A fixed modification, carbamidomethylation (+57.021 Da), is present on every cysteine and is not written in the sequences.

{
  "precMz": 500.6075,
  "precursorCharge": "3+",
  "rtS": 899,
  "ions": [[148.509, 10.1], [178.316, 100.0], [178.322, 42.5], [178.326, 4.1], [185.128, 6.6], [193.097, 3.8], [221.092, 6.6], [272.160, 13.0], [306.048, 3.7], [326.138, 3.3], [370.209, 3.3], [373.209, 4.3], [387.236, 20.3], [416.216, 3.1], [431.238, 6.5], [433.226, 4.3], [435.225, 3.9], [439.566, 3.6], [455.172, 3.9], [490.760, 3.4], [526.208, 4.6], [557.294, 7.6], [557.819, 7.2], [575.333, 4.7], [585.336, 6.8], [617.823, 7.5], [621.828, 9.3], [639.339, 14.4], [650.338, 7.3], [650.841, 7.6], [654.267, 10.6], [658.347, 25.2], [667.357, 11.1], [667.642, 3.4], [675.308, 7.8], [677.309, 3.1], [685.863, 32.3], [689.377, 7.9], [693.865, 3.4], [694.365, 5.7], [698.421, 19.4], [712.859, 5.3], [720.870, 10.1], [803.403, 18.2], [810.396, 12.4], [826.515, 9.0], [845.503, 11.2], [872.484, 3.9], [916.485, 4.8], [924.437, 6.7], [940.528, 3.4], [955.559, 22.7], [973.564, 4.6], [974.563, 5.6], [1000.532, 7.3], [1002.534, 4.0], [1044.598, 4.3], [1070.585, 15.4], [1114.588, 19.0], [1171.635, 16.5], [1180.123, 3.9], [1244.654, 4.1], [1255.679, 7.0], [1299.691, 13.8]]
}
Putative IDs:
#1 LAGQTPIKEDTQAK [99%]
Molecular formula: C64H110N18O23
Theoretical neutral mass: 1498.7991 Da
Error: +1.0 ppm
Share of listed intensity explained: 41%
Backbone bonds with an ion: 12 of 13
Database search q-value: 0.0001
Order taken from the database: T5-P6
Fragment ions: 685.863 c13++; 658.347 y12++; 955.559 c9+; 387.236 c4+; 698.421 c7+; 1114.588 z10+; 803.403 z7+; 1171.635 c11+; 1070.585 c10+; 1299.691 c12+; 621.828 z11++; 826.515 c8+; 675.308 z6+; 557.294 y10-NH3++; 585.336 c6+; 185.128 b2+; 431.238 z4+; 694.365 y13++ 13C; 916.485 z8+; 693.865 y13++; 370.209 b4+

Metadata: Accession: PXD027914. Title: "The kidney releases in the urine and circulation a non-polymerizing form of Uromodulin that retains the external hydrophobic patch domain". Sample conditions: organism: Homo sapiens; method: Orbitrap Fusion Lumos, trypsin digest, EThcD. Proteins were cut into peptides with trypsin. Precursor fragmentation: EThcD.